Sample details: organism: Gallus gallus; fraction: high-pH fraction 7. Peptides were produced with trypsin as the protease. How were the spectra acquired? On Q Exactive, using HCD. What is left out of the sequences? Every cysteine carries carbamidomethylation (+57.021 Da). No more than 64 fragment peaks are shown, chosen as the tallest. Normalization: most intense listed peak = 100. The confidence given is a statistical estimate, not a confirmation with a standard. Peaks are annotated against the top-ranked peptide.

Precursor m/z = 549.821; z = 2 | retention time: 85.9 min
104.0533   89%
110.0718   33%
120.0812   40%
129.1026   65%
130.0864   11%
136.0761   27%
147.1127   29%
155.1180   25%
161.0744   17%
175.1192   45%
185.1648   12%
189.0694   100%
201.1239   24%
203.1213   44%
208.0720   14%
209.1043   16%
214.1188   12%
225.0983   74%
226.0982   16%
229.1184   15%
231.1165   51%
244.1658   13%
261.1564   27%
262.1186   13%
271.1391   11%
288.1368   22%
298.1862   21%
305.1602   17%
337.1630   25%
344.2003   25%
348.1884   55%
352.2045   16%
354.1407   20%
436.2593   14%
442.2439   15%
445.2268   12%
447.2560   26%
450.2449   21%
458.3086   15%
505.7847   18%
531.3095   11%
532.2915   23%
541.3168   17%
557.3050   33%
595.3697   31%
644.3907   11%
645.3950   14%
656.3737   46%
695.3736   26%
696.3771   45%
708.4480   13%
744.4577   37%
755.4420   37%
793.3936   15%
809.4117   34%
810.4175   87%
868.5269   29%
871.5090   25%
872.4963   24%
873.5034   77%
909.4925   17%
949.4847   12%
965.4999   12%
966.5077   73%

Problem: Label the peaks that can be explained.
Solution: [(147.11, "y1 +K"), (244.17, "y2 +P"), (557.31, "y6"), (755.44, "y8 +VV"), (868.53, "y9 +I"), (231.12, "b2 +VM"), (344.20, "b3 +I"), (129.10, "y1-H2O"), (130.09, "y1-NH3"), (203.12, "a2"), (214.12, "internal VGG"), (104.05, "immonium M")]

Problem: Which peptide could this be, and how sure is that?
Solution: {"VMIVVGGQAPK": "99%"}

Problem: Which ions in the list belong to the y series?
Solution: y1, y2, y6, y8 and y9.